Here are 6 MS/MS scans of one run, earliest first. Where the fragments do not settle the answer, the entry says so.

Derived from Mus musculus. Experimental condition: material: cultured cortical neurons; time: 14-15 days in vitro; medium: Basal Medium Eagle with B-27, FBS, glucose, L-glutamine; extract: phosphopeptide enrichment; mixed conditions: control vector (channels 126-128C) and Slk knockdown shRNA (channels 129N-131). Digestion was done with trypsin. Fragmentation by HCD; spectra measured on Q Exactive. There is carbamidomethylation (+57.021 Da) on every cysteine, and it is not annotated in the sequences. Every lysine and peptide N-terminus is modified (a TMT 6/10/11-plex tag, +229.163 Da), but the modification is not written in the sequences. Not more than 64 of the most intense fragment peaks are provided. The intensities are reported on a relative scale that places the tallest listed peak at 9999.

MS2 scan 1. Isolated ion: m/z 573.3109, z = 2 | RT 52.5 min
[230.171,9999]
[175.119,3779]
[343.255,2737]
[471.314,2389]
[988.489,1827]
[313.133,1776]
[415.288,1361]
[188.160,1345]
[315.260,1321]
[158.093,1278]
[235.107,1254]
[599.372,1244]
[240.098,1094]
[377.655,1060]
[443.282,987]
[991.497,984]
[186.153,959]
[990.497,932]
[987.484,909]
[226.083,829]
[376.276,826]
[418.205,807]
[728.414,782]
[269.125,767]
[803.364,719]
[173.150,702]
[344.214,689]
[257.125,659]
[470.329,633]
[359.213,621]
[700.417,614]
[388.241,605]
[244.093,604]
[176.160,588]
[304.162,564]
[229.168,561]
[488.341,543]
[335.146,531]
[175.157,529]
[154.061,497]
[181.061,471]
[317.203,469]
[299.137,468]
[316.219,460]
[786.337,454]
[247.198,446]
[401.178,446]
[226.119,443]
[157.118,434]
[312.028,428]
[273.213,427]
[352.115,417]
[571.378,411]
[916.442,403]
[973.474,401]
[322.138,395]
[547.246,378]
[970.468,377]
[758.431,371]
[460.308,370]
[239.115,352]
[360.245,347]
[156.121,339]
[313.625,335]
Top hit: LQQENER [very strong, 99%]
Calculated monoisotopic mass: 1144.6039 Da
Explained intensity: 46%
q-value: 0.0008
From protein: cAMP-dependent protein kinase type II-beta regulatory subunit (Prkar2b, P31324)
Fragment ions:
[230.171,9999] whole tag
[175.119,3779] y1
[343.255,2737] b1
[471.314,2389] b2
[988.489,1827] unassigned
[313.133,1776] unassigned
[415.288,1361] unassigned
[188.160,1345] unassigned
[315.260,1321] a1
[158.093,1278] y1-NH3
[235.107,1254] unassigned
[599.372,1244] b3
[240.098,1094] unassigned
[377.655,1060] unassigned
[443.282,987] unassigned
[991.497,984] unassigned
[186.153,959] unassigned
[990.497,932] unassigned
[987.484,909] unassigned
[226.083,829] unassigned
[376.276,826] unassigned
[418.205,807] y3
[728.414,782] b4
[269.125,767] unassigned
[803.364,719] y6
[173.150,702] unassigned
[344.214,689] unassigned
[257.125,659] unassigned
[470.329,633] unassigned
[359.213,621] unassigned
[700.417,614] a4
[388.241,605] unassigned
[244.093,604] unassigned
[176.160,588] unassigned
[304.162,564] y2
[229.168,561] unassigned
[488.341,543] unassigned
[335.146,531] unassigned
[175.157,529] unassigned
[154.061,497] unassigned
[181.061,471] unassigned
[317.203,469] unassigned
[299.137,468] unassigned
[316.219,460] unassigned
[786.337,454] y6-NH3
[247.198,446] unassigned
[401.178,446] y3-NH3
[226.119,443] unassigned
[157.118,434] unassigned
[312.028,428] unassigned
[273.213,427] unassigned
[352.115,417] unassigned
[571.378,411] a3
[916.442,403] unassigned
[973.474,401] unassigned
[322.138,395] unassigned
[547.246,378] y4
[970.468,377] unassigned
[758.431,371] unassigned
[460.308,370] unassigned
[239.115,352] unassigned
[360.245,347] unassigned
[156.121,339] unassigned
[313.625,335] unassigned

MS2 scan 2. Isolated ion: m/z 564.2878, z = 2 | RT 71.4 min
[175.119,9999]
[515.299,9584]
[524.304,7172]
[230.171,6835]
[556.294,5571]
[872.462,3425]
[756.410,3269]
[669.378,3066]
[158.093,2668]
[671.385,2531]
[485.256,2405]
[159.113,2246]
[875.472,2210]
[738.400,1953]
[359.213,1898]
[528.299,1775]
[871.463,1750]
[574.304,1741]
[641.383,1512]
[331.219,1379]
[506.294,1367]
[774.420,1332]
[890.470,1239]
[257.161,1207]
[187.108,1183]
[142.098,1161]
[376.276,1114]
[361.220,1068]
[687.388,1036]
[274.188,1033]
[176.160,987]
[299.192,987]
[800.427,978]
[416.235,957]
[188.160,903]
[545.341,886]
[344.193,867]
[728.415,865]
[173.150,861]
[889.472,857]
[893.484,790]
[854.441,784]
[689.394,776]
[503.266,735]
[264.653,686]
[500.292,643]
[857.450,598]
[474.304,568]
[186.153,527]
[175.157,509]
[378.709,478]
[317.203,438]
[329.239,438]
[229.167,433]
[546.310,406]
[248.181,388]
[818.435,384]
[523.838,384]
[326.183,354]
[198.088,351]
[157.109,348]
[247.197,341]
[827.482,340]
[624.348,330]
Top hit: EGS[Phospho]ALSVR [very strong, 99%]
Calculated monoisotopic mass: 1126.5586 Da
Explained intensity: 56%
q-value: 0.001
From protein: ATP-sensitive inward rectifier potassium channel 10 (Kcnj10, Q9JM63)
Fragment ions:
[175.119,9999] y1
[515.299,9584] p-H3PO4 2+
[524.304,7172] unassigned
[230.171,6835] whole tag
[556.294,5571] b4-H3PO4
[872.462,3425] unassigned
[756.410,3269] b6-H3PO4
[669.378,3066] b5-H3PO4
[158.093,2668] y1-NH3
[671.385,2531] y7-H3PO4
[485.256,2405] b3-H3PO4
[159.113,2246] int SV-CO
[875.472,2210] unassigned
[738.400,1953] unassigned
[359.213,1898] b1
[528.299,1775] unassigned
[871.463,1750] unassigned
[574.304,1741] unassigned
[641.383,1512] unassigned
[331.219,1379] a1
[506.294,1367] unassigned
[774.420,1332] unassigned
[890.470,1239] unassigned
[257.161,1207] y2-NH3
[187.108,1183] int SV
[142.098,1161] unassigned
[376.276,1114] unassigned
[361.220,1068] y3
[687.388,1036] unassigned
[274.188,1033] y2
[176.160,987] unassigned
[299.192,987] unassigned
[800.427,978] unassigned
[416.235,957] b2
[188.160,903] unassigned
[545.341,886] y5
[344.193,867] y3-NH3
[728.415,865] unassigned
[173.150,861] unassigned
[889.472,857] unassigned
[893.484,790] unassigned
[854.441,784] unassigned
[689.394,776] unassigned
[503.266,735] unassigned
[264.653,686] unassigned
[500.292,643] unassigned
[857.450,598] unassigned
[474.304,568] y4
[186.153,527] unassigned
[175.157,509] unassigned
[378.709,478] unassigned
[317.203,438] unassigned
[329.239,438] unassigned
[229.167,433] unassigned
[546.310,406] unassigned
[248.181,388] unassigned
[818.435,384] unassigned
[523.838,384] unassigned
[326.183,354] unassigned
[198.088,351] unassigned
[157.109,348] y1-H2O
[247.197,341] unassigned
[827.482,340] unassigned
[624.348,330] unassigned

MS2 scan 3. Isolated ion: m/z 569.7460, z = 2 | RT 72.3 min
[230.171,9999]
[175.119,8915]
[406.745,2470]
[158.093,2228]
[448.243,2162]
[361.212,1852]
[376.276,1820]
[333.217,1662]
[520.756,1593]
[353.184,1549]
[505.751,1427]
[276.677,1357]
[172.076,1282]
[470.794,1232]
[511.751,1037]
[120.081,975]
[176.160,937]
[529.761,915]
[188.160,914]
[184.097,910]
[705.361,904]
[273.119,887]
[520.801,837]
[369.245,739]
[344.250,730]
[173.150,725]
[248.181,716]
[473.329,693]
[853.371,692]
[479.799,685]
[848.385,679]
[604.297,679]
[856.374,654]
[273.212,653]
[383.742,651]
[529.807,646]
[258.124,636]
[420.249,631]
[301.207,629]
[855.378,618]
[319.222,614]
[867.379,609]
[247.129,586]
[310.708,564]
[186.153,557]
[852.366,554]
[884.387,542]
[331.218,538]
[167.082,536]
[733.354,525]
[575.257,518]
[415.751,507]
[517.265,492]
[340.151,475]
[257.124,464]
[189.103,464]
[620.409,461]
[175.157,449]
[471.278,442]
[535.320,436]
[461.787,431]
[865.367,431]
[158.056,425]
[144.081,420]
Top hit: MSS[Phospho]SFDR [moderate, 65%]; alternatively MSSS[Phospho]FDR [very weak, 25%]
From protein: Myelin expression factor 2 (Myef2, Q8C854)
Fragment ions (first sequence):
[230.171,9999] whole tag
[175.119,8915] y1
[406.745,2470] unassigned
[158.093,2228] y1-NH3
[448.243,2162] b2
[361.212,1852] b1
[376.276,1820] unassigned
[333.217,1662] a1
[520.756,1593] p-H3PO4 2+
[353.184,1549] unassigned
[505.751,1427] unassigned
[276.677,1357] unassigned
[172.076,1282] unassigned
[470.794,1232] unassigned
[511.751,1037] unassigned
[120.081,975] F immonium
[176.160,937] unassigned
[529.761,915] unassigned
[188.160,914] unassigned
[184.097,910] unassigned
[705.361,904] unassigned
[273.119,887] y2-NH3
[520.801,837] unassigned
[369.245,739] unassigned
[344.250,730] unassigned
[173.150,725] unassigned
[248.181,716] unassigned
[473.329,693] unassigned
[853.371,692] unassigned
[479.799,685] unassigned
[848.385,679] unassigned
[604.297,679] b4-H3PO4
[856.374,654] unassigned
[273.212,653] unassigned
[383.742,651] unassigned
[529.807,646] unassigned
[258.124,636] unassigned
[420.249,631] a2
[301.207,629] unassigned
[855.378,618] unassigned
[319.222,614] unassigned
[867.379,609] unassigned
[247.129,586] unassigned
[310.708,564] unassigned
[186.153,557] unassigned
[852.366,554] unassigned
[884.387,542] unassigned
[331.218,538] unassigned
[167.082,536] unassigned
[733.354,525] unassigned
[575.257,518] unassigned
[415.751,507] unassigned
[517.265,492] b3-H3PO4
[340.151,475] unassigned
[257.124,464] unassigned
[189.103,464] unassigned
[620.409,461] unassigned
[175.157,449] unassigned
[471.278,442] unassigned
[535.320,436] unassigned
[461.787,431] unassigned
[865.367,431] unassigned
[158.056,425] unassigned
[144.081,420] unassigned

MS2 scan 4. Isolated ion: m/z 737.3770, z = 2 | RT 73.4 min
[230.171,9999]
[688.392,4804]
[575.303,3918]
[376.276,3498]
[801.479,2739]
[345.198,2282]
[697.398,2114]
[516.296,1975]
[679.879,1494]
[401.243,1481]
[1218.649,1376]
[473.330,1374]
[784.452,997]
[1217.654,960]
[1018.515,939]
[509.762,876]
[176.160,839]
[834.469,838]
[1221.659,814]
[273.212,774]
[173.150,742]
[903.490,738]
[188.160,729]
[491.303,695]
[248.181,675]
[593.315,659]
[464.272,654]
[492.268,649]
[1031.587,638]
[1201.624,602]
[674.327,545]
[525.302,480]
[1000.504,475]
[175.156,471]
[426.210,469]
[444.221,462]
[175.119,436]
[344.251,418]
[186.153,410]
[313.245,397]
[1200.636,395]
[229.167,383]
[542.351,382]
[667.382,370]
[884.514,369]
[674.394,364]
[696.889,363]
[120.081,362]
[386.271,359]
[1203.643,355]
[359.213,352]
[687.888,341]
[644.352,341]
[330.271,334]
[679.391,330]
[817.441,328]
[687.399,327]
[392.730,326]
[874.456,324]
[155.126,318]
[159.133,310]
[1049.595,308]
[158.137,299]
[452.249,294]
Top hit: DFT[Phospho]PGRDK [strong, 90%]
Calculated monoisotopic mass: 1472.7430 Da
Explained intensity: 58%
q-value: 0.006
From protein: E3 ubiquitin-protein ligase RBBP6 (Rbbp6, P97868)
Fragment ions:
[230.171,9999] whole tag
[688.392,4804] p-H3PO4 2+
[575.303,3918] b3-H3PO4
[376.276,3498] y1
[801.479,2739] y5
[345.198,2282] b1
[697.398,2114] unassigned
[516.296,1975] y7-H3PO4 2+
[679.879,1494] unassigned
[401.243,1481] y5 2+
[1218.649,1376] unassigned
[473.330,1374] unassigned
[784.452,997] y5-NH3
[1217.654,960] unassigned
[1018.515,939] unassigned
[509.762,876] unassigned
[176.160,839] unassigned
[834.469,838] unassigned
[1221.659,814] unassigned
[273.212,774] unassigned
[173.150,742] unassigned
[903.490,738] unassigned
[188.160,729] unassigned
[491.303,695] y2
[248.181,675] unassigned
[593.315,659] unassigned
[464.272,654] a2
[492.268,649] b2
[1031.587,638] y7-H3PO4
[1201.624,602] unassigned
[674.327,545] unassigned
[525.302,480] unassigned
[1000.504,475] b7-H3PO4
[175.156,471] unassigned
[426.210,469] int PGRD
[444.221,462] unassigned
[175.119,436] unassigned
[344.251,418] unassigned
[186.153,410] unassigned
[313.245,397] unassigned
[1200.636,395] unassigned
[229.167,383] unassigned
[542.351,382] unassigned
[667.382,370] unassigned
[884.514,369] y6-H3PO4
[674.394,364] unassigned
[696.889,363] unassigned
[120.081,362] F immonium
[386.271,359] unassigned
[1203.643,355] unassigned
[359.213,352] unassigned
[687.888,341] unassigned
[644.352,341] unassigned
[330.271,334] unassigned
[679.391,330] unassigned
[817.441,328] unassigned
[687.399,327] y4-NH3
[392.730,326] y5-NH3 2+
[874.456,324] unassigned
[155.126,318] unassigned
[159.133,310] unassigned
[1049.595,308] unassigned
[158.137,299] unassigned
[452.249,294] unassigned

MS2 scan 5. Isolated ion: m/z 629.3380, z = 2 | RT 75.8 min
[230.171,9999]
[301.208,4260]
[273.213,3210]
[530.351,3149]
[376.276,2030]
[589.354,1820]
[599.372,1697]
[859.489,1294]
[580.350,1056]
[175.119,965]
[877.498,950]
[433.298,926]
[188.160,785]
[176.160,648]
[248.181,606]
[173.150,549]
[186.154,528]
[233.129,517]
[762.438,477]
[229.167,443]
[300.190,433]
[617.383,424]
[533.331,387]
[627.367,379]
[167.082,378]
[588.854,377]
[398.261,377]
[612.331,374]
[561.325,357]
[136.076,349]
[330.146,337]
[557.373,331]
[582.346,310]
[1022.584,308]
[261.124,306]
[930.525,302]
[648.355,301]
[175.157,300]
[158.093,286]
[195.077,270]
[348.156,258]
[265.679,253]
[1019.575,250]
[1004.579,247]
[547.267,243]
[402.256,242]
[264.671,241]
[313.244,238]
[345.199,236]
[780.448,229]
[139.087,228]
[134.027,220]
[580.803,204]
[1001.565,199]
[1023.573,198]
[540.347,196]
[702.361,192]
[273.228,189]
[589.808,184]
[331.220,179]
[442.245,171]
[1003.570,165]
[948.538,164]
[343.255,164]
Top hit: APYS[Phospho]PGK [very strong, 99%]
Calculated monoisotopic mass: 1256.6572 Da
Explained intensity: 64%
From protein: Unconventional myosin-XVI (Myo16, Q5DU14)
Fragment ions:
[230.171,9999] whole tag
[301.208,4260] b1
[273.213,3210] a1
[530.351,3149] y3
[376.276,2030] y1
[589.354,1820] unassigned
[599.372,1697] y4-H3PO4
[859.489,1294] y6-H3PO4
[580.350,1056] p-H3PO4 2+
[175.119,965] unassigned
[877.498,950] unassigned
[433.298,926] y2
[188.160,785] unassigned
[176.160,648] unassigned
[248.181,606] unassigned
[173.150,549] unassigned
[186.154,528] unassigned
[233.129,517] int PY-CO
[762.438,477] y5-H3PO4
[229.167,443] unassigned
[300.190,433] y4-H3PO4 2+
[617.383,424] unassigned
[533.331,387] a3
[627.367,379] unassigned
[167.082,378] unassigned
[588.854,377] unassigned
[398.261,377] b2
[612.331,374] unassigned
[561.325,357] b3
[136.076,349] Y immonium
[330.146,337] unassigned
[557.373,331] unassigned
[582.346,310] unassigned
[1022.584,308] unassigned
[261.124,306] int PY
[930.525,302] unassigned
[648.355,301] unassigned
[175.157,300] unassigned
[158.093,286] unassigned
[195.077,270] unassigned
[348.156,258] unassigned
[265.679,253] unassigned
[1019.575,250] unassigned
[1004.579,247] unassigned
[547.267,243] unassigned
[402.256,242] unassigned
[264.671,241] unassigned
[313.244,238] unassigned
[345.199,236] unassigned
[780.448,229] unassigned
[139.087,228] unassigned
[134.027,220] unassigned
[580.803,204] unassigned
[1001.565,199] unassigned
[1023.573,198] unassigned
[540.347,196] unassigned
[702.361,192] unassigned
[273.228,189] unassigned
[589.808,184] unassigned
[331.220,179] unassigned
[442.245,171] unassigned
[1003.570,165] unassigned
[948.538,164] unassigned
[343.255,164] unassigned

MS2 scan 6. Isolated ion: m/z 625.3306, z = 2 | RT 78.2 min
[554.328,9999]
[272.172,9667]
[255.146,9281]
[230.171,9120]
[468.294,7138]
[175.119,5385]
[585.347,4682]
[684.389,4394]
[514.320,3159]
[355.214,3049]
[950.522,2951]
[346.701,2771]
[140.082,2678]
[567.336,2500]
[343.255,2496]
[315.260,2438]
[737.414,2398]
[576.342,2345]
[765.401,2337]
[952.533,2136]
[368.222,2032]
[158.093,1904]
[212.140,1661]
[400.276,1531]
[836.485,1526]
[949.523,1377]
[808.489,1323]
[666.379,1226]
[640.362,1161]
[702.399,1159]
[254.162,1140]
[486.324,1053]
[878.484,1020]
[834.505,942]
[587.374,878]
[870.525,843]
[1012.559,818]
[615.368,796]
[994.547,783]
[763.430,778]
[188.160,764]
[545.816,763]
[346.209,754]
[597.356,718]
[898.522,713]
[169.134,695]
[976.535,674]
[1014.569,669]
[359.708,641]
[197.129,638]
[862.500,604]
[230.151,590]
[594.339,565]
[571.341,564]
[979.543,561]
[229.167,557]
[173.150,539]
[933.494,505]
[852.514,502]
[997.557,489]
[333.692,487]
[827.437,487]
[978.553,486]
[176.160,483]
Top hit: LGNTS[Phospho]PVPR [very strong, 98%]
Calculated monoisotopic mass: 1248.6430 Da
Explained intensity: 50%
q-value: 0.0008
From protein: Centrosomal protein of 170 kDa protein B (Cep170b, Q80U49)
Fragment ions:
[554.328,9999] unassigned
[272.172,9667] y2
[255.146,9281] y2-NH3
[230.171,9120] whole tag
[468.294,7138] y4
[175.119,5385] y1
[585.347,4682] unassigned
[684.389,4394] b5-H3PO4
[514.320,3159] b3
[355.214,3049] unassigned
[950.522,2951] unassigned
[346.701,2771] unassigned
[140.082,2678] unassigned
[567.336,2500] unassigned
[343.255,2496] b1
[315.260,2438] a1
[737.414,2398] unassigned
[576.342,2345] p-H3PO4 2+
[765.401,2337] unassigned
[952.533,2136] unassigned
[368.222,2032] unassigned
[158.093,1904] y1-NH3
[212.140,1661] unassigned
[400.276,1531] b2
[836.485,1526] unassigned
[949.523,1377] unassigned
[808.489,1323] unassigned
[666.379,1226] unassigned
[640.362,1161] unassigned
[702.399,1159] unassigned
[254.162,1140] y2-H2O
[486.324,1053] a3
[878.484,1020] unassigned
[834.505,942] unassigned
[587.374,878] a4
[870.525,843] unassigned
[1012.559,818] unassigned
[615.368,796] b4
[994.547,783] unassigned
[763.430,778] unassigned
[188.160,764] unassigned
[545.816,763] unassigned
[346.209,754] unassigned
[597.356,718] b4-H2O
[898.522,713] unassigned
[169.134,695] int PV-CO
[976.535,674] unassigned
[1014.569,669] unassigned
[359.708,641] unassigned
[197.129,638] int PV
[862.500,604] unassigned
[230.151,590] unassigned
[594.339,565] unassigned
[571.341,564] unassigned
[979.543,561] unassigned
[229.167,557] unassigned
[173.150,539] unassigned
[933.494,505] unassigned
[852.514,502] unassigned
[997.557,489] unassigned
[333.692,487] unassigned
[827.437,487] unassigned
[978.553,486] unassigned
[176.160,483] unassigned